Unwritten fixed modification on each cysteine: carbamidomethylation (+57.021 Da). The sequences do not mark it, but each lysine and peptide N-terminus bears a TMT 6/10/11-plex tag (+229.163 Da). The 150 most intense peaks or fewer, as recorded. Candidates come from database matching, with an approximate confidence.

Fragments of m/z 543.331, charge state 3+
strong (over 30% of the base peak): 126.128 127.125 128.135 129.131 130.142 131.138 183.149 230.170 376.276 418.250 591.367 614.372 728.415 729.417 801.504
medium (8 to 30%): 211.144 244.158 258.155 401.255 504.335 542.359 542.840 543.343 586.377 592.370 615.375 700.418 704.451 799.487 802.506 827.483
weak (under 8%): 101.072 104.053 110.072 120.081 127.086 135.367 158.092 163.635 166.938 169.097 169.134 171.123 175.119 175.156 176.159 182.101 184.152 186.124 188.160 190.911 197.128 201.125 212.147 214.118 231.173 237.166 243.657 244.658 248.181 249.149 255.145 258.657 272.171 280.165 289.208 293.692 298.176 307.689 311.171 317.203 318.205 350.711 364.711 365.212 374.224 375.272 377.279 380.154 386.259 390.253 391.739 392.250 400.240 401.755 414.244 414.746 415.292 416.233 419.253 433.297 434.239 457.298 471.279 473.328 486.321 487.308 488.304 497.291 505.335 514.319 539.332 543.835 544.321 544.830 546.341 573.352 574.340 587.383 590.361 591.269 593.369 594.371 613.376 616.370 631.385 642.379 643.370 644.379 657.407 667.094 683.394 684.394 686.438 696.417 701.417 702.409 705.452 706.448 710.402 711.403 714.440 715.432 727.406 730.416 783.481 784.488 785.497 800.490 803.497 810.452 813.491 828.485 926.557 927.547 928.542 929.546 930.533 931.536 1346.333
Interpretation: STPVNVPISQK (confident, 99%)
Mods: only the fixed ones | Theoretical neutral mass: 1626.9711 Da | Backbone bonds with an ion: 9 of 10 | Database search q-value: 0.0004 | From protein: Programmed cell death 6-interacting protein (PDCD6IP, Q8WUM4) | Protein's organism: Homo sapiens
Assignments:
728.415: b5+
591.367: y3+
801.504: y5+
418.250: b2+
183.149: int. PI-CO
614.372: b4+
729.417: b5+ iso1
376.276: y1+
127.125: tag reporter
126.128: tag reporter
128.135: tag reporter
129.131: tag reporter
131.138: tag reporter
130.142: tag reporter
230.170: whole tag
592.370: y3+ iso1
802.506: y5+ iso1
704.451: y4+
827.483: b6+
700.418: a5+
244.158: y2-NH3++
504.335: y2+
799.487: a6+
615.375: b4+ iso1
586.377: a4+
211.144: int. PI
401.255: y5++
317.203: b1+
419.253: b2+ iso1
705.452: y4+ iso1
487.308: a3+
828.485: b6+ iso1
400.240: b2-H2O+
800.490: a6+ iso1
377.279: y1+ iso1
390.253: a2+
311.171: int. PVN
593.369: y3+ iso2
730.416: b5+ iso2
298.176: int. TPV
701.417: a5+ iso1
401.755: y5++ iso1
574.340: y3-NH3+
184.152: int. PI-CO iso1
186.124: int. VN-CO
197.128: int. PV
505.335: y2+ iso1
231.173: whole tag iso1
169.134: int. PV-CO
573.352: y3-H2O+
587.383: a4+ iso1
497.291: b3-H2O+
214.118: int. VN
280.165: int. TPV-H2O
318.205: b1+ iso1
810.452: b6-NH3+
686.438: y4-H2O+
101.072: immonium Q
486.321: y2-H2O+
201.125: int. IS
212.147: int. PI iso1
244.658: y2-NH3++ iso1
710.402: b5-H2O+
594.371: y3+ iso3
289.208: a1+
392.250: y5-H2O++

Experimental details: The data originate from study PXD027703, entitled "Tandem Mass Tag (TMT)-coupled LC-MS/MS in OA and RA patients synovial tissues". The sample was prepared from Homo sapiens. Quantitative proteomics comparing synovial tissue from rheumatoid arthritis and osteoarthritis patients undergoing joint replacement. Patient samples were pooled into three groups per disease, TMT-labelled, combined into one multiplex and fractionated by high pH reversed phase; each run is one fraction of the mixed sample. Recorded for this sample: run type: fraction series; material: synovial tissue; mixed groups: rheumatoid arthritis pools and osteoarthritis pools; extract: high pH reversed-phase peptide fraction. The digesting enzyme was trypsin. Run on Q Exactive, fragmented with HCD.